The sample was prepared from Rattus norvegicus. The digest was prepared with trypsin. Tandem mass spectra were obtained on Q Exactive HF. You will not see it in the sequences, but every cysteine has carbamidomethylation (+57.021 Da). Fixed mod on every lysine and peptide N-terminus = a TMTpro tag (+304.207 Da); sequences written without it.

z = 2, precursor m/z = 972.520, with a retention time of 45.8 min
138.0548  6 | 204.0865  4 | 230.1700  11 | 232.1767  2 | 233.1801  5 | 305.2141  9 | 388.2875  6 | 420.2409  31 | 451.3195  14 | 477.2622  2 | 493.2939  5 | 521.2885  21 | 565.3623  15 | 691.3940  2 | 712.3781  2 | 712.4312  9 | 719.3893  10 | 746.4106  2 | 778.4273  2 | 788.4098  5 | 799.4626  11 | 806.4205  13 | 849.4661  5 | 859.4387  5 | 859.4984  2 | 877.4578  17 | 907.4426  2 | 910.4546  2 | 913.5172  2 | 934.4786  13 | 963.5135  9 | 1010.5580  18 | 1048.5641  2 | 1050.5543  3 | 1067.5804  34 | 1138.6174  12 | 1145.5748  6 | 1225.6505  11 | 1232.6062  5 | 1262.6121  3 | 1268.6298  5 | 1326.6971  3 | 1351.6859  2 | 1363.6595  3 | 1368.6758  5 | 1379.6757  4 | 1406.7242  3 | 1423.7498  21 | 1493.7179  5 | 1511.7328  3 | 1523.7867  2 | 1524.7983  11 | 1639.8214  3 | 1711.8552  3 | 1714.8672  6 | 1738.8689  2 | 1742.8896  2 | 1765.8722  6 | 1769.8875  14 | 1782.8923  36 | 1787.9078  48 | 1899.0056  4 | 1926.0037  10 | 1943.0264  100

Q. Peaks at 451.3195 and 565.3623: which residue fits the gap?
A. Observed difference: 114.0428. Matching residue: asparagine (N). Residue mass: 114.0429.

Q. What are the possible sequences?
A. DTPTSAGPNSFNK
Match probability: 99%

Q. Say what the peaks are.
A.
- 451.3195: y1
- 565.3623: y2
- 712.4312: y3
- 799.4626: y4
- 1010.5580: y6
- 1067.5804: y7
- 1138.6174: y8
- 1225.6505: y9
- 1326.6971: y10
- 1423.7498: y11
- 712.3781: y11++
- 1524.7983: y12
- 420.2409: b1
- 521.2885: b2
- 719.3893: b4
- 806.4205: b5
- 877.4578: b6
- 934.4786: b7
- 1145.5748: b9
- 1232.6062: b10
- 1379.6757: b11
- 1493.7179: b12
- 1050.5543: y7-NH3
- 1406.7242: y11-NH3
- 788.4098: b5-H2O
- 493.2939: a2
- 691.3940: a4
- 778.4273: a5
- 849.4661: a6
- 1351.6859: a11
- 963.5135: precursor-H2O++
- 305.2141: whole tag